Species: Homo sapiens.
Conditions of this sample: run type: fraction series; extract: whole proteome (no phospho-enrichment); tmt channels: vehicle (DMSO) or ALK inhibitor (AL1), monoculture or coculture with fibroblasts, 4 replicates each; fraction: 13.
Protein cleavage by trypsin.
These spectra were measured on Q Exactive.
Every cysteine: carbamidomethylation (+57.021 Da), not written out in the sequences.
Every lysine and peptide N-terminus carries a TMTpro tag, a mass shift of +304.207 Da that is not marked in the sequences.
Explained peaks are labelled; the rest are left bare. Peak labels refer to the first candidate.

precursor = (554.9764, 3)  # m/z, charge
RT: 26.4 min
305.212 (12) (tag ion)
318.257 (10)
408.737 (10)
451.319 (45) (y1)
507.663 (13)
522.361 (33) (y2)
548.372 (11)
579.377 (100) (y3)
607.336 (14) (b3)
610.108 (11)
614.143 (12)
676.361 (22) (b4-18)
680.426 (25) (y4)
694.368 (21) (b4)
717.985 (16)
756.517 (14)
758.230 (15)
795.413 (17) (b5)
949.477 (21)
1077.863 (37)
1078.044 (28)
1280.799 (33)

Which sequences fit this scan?
SQSSTSTTGAK
Assignment confidence: 0.99
Lower-ranked matches: -

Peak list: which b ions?
b3, b4 and b5.